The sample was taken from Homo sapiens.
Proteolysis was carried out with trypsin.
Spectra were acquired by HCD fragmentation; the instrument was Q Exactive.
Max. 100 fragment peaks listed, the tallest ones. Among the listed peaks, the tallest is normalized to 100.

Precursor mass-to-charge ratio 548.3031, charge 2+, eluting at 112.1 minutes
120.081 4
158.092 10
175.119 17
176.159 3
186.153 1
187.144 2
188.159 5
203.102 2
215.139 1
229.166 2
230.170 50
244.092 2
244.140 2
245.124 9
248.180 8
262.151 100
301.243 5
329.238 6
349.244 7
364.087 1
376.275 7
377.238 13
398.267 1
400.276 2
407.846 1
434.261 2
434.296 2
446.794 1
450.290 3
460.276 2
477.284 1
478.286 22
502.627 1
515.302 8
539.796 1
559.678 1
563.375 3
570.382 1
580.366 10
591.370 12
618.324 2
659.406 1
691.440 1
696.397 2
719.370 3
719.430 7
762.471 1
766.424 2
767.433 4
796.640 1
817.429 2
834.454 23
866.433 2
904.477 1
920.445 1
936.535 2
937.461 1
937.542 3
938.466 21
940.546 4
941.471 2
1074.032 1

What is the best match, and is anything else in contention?
(tmt)-FTLQDSR
Confidence in the match: 99%
Other candidates: nothing close

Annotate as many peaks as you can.
175.12: y1, 262.15: y2, 618.32: y5, 719.37: y6, 377.24: b1, 478.29: b2, 591.37: b3, 719.43: b4, 834.45: b5, 158.09: y1-NH3, 244.14: y2-H2O, 245.12: y2-NH3, 460.28: b2-H2O, 817.43: b5-NH3, 349.24: a1, 450.29: a2, 563.38: a3, 187.14: internal TL-CO, 215.14: internal TL, 244.09: internal QD, 120.08: imm F, 230.17: tag ion

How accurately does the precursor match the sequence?
m/z (calc) = 548.3034; error = -0.6 ppm.

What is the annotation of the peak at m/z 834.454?
m/z 834.454 = b5; the first 5 residues (FTLQD), charge 1+.